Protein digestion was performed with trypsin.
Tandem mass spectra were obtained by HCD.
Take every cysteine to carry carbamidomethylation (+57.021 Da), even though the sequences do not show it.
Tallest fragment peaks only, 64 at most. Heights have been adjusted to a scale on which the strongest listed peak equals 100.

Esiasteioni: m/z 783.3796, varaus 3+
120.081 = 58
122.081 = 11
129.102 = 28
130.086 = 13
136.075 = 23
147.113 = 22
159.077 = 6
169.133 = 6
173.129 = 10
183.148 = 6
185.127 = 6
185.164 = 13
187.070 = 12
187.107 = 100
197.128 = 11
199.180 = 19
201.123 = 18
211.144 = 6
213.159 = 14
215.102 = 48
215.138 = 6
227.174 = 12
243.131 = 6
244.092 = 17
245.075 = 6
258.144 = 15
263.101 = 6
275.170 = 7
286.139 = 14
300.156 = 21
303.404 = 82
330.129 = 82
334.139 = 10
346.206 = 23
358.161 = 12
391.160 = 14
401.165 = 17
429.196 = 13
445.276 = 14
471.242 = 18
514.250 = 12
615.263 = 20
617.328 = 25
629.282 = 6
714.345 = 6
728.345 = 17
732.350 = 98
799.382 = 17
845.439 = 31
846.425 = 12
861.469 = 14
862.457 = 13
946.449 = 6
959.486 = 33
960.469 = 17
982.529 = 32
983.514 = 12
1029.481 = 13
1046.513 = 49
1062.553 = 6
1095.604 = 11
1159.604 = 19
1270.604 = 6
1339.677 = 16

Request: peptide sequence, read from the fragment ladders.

Precursor (3+) at m/z 783.3796: neutral mass 2347.117 Da.

y ions in order from the C-terminus, measured from water plus a proton (19.018):
y1 147.113: +128.095 = K
y2 275.170: +128.057 = Q
y3 346.206: +71.036 = A
y4 445.276: +99.070 = V
y6 617.328: +172.052 = a gap consistent with D + G
y7 732.350: +115.022 = a mass that would fit D
y8 845.439: +113.089 = L/I
y9 959.486: +114.047 = N
y10 1046.513: +87.027 = S
y11 1159.604: +113.091 = L/I
Taking the last y ion from MH+ leaves 1188.52 = an unread stretch

b series from the N-terminal end, starting value H+ (1.007):
b2 215.102: +214.095 = a gap consistent with D + V
b3 330.129: +115.027 = D
b4 429.196: +99.067 = V
b(n) 615.263: +186.067 = a gap consistent with W, or A + D, or E + G
b(n) 728.345: +113.082 = L/I
b(n) 799.382: +71.037 = A
b(n) 946.449: +147.067 = F

From b 946.449, y 1159.604 and the neutral mass: 243.08 = a gap consistent with D + Q, or E + N

Putting the steps together: [gap 214.095]DV[gap 186.067]LAF[gap 243.08]LSNL[gap 115.022][gap 172.052]VAQK. This is not a full sequence. L = Leu or Ile.

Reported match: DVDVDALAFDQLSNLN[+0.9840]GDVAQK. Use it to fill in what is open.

214.095 = DV (calculated 214.095)
186.067 = DA (calculated 186.064)
243.08 = DQ (calculated 243.086)
115.022 = N[+0.9840] (calculated 115.027)
172.052 = GD (calculated 172.048)
Whole peptide: calculated 2347.118 Da, measured 2347.117.

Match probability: 0.99
Assignments:
- 120.081: F immonium
- 129.102: y1-H2O
- 130.086: y1-NH3
- 147.113: y1
- 159.077: internal DA-CO
- 173.129: internal LS-CO
- 185.127: internal AL
- 187.070: internal DA
- 187.107: a2
- 201.123: internal LS
- 215.102: b2
- 244.092: internal DQ
- 258.144: y2-NH3
- 263.101: internal FD
- 275.170: y2
- 286.139: internal VDA
- 300.156: internal DAL
- 330.129: b3
- 334.139: internal AFD
- 346.206: y3
- 358.161: y7-NH3++
- 391.160: internal FDQ
- 401.165: internal DVDA
- 429.196: b4
- 445.276: y4
- 471.242: y9-H2O++
- 615.263: b6
- 617.328: y6
- 714.345: y7-H2O
- 728.345: b7
- 732.350: y7
- 799.382: b8
- 845.439: y8
- 946.449: b9
- 959.486: y9
- 960.469: y18++
- 1029.481: y10-NH3
- 1046.513: y10
- 1159.604: y11